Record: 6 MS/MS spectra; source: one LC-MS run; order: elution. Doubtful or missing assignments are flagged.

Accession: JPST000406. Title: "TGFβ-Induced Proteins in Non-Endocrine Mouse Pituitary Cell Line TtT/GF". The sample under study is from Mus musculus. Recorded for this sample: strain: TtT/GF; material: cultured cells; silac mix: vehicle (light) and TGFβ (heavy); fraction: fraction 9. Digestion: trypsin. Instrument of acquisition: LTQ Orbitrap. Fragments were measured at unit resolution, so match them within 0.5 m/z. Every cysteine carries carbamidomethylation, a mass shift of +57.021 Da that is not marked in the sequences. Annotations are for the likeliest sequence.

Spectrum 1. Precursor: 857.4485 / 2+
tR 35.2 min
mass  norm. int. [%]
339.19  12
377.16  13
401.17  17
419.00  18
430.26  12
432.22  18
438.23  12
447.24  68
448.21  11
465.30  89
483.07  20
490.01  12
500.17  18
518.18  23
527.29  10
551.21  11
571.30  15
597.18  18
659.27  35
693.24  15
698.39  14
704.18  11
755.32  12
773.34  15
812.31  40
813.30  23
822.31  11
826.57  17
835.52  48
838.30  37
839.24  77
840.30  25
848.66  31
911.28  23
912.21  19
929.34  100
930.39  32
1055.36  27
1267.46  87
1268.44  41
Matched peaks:
y4: 447.24
y6: 659.27
y9: 929.34
y9^2+: 465.30
b11: 1055.36
b13: 1267.46
y9-H2O: 911.28
a6: 571.30
p-H2O^2+: 848.66
y4 13C: 448.21
y9 13C: 930.39
b13 13C: 1268.44
Best candidate: TITVALADGGRPDNTGR - 35%

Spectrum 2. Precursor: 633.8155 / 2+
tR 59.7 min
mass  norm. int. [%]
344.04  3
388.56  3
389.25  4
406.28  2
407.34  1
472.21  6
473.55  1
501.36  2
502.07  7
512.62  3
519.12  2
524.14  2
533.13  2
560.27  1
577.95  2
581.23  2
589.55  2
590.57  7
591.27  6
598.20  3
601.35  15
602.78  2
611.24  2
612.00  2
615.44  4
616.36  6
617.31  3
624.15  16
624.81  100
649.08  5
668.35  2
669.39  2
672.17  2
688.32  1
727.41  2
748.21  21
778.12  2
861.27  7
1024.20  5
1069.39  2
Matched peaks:
y2: 344.04
y3: 472.21
y4: 601.35
y5: 748.21
y6: 861.27
y7: 1024.20
y7^2+: 512.62
b3: 406.28
b4-NH3: 502.07
b5-NH3: 649.08
p-H2O^2+: 624.81
Best candidate: QNYLFEQYR[Label:13C(6)] - 99%
Error: +2.2 ppm; Matched intensity: 66%; From protein: Cysteine--tRNA ligase, cytoplasmic (Cars1, Q9ER72); Position in protein: 191-199

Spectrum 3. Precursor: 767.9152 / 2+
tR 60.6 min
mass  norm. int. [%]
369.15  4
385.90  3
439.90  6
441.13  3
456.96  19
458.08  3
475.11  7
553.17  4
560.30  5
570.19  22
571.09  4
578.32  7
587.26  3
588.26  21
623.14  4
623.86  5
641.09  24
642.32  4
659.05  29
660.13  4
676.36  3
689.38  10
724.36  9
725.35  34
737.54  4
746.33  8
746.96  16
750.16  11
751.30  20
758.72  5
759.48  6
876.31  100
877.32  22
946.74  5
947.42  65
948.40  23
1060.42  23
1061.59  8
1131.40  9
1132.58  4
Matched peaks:
y8: 876.31
y9: 947.42
y10: 1060.42
y11: 1131.40
y15^2+: 724.36
b6: 475.11
b7: 588.26
b8: 659.05
b5-H2O: 385.90
b6-H2O: 456.96
b7-H2O: 570.19
b8-H2O: 641.09
a7: 560.30
p-H2O^2+: 758.72
b6-H2O 13C: 458.08
b7-H2O 13C: 571.09
b8 13C: 660.13
y8 13C: 877.32
y9 13C: 948.40
y10 13C: 1061.59
y11 13C: 1132.58
Best candidate: SMGGAAIAPPTSLVEK[Label:13C(6)] - 90%
Error: -0.6 ppm; Matched intensity: 72%; From protein: Splicing factor 45 (Rbm17, Q8JZX4); Position in protein: 169-184

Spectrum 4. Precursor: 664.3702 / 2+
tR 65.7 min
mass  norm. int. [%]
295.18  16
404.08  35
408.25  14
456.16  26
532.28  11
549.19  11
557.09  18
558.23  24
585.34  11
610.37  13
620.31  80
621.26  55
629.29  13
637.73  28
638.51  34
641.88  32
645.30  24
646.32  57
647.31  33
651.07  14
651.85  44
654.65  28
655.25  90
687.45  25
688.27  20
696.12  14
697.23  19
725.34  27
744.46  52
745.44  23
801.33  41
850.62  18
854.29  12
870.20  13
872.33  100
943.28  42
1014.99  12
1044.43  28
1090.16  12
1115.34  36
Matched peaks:
y3: 295.18
y4: 408.25
y6: 610.37
y7: 725.34
y8: 872.33
y9: 943.28
y10: 1044.43
y11: 1115.34
y11^2+: 558.23
b5: 456.16
y8-H2O: 854.29
y11-H2O^2+: 549.19
b8-H2O: 801.33
p-H2O^2+: 655.25
Best candidate: VLATAFDTTLGGR[Label:13C(6)] - 99%
Error: +1.5 ppm; Matched intensity: 40%; From protein: Heat shock 70 kDa protein 4 (Hspa4, Q61316); Position in protein: 222-234

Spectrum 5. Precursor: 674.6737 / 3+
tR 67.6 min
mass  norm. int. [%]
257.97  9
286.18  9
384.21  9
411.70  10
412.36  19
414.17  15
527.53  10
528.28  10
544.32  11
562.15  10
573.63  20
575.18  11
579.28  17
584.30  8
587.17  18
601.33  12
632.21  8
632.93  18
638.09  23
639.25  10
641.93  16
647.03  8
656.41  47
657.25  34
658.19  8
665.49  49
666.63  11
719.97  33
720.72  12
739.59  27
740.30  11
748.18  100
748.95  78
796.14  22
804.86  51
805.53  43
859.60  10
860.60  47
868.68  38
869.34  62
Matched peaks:
y11^2+: 632.93
y13^2+: 719.97
y14^2+: 748.18
y15^2+: 804.86
y16^2+: 869.34
y17^3+: 641.93
b2: 286.18
b3: 414.17
b5: 584.30
Best candidate: VWQLGSSSPNFTLEGHEK[Label:13C(6)] - 90%
Error: +2.1 ppm; Matched intensity: 32%; From protein: Coatomer subunit beta' (Copb2, O55029); Position in protein: 169-186

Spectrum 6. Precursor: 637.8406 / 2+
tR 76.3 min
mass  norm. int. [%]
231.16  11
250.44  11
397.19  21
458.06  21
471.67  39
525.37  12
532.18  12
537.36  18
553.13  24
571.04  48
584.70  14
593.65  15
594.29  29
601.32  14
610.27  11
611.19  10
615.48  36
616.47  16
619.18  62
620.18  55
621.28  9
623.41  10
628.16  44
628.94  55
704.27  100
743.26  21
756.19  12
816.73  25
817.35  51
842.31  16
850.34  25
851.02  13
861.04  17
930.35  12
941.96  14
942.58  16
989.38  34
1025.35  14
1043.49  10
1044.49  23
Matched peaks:
y3: 397.19
y6: 704.27
y7: 817.35
y8: 930.35
y9: 1044.49
b4: 458.06
b6: 628.16
b9: 1025.35
b5-H2O: 553.13
b6-H2O: 610.27
a8: 850.34
p-H2O^2+: 628.94
Best candidate: TENLLGSYFPK[Label:13C(6)] - 99%
Error: +1.3 ppm; Matched intensity: 40%; From protein: Proteasome activator complex subunit 1 (Psme1, P97371); Position in protein: 25-35